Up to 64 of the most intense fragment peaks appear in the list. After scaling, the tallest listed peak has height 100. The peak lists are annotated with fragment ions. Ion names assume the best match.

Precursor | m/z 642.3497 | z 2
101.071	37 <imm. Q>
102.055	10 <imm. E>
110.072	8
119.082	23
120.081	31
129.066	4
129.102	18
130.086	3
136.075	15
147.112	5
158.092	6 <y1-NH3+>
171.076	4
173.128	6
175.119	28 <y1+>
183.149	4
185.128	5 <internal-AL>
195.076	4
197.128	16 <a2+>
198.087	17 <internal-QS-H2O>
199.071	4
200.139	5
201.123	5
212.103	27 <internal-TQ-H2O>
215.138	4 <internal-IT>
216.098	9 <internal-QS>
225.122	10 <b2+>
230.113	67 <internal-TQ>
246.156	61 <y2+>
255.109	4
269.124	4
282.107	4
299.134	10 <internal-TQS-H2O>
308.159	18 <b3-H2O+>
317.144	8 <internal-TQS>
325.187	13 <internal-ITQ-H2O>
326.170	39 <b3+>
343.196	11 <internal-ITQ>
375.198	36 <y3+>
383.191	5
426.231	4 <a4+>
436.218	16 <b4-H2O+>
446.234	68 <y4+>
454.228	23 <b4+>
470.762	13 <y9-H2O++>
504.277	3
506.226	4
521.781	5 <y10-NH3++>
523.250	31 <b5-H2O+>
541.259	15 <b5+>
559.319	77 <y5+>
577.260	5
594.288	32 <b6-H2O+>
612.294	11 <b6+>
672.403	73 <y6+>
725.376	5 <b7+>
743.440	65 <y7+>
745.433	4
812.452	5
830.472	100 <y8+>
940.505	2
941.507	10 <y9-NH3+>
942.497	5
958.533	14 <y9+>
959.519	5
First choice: [Gln->pyro-Glu]-QITQSALLAEAR (0.99)
Elemental formula: C55H94N16O19; Share of listed intensity explained: 84%; Backbone bonds with an ion: 10 of 11; Protein's organism: Homo sapiens

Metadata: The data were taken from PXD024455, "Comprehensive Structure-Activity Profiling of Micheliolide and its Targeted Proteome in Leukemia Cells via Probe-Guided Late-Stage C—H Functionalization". organism=Homo sapiens. Sample details: strain: M9-ENL1; material: cell lysate; extract: neutravidin pull-down with biotinylated micheliolide probe. Cleavage enzyme: trypsin. How were the spectra acquired? On Q Exactive Plus, using HCD.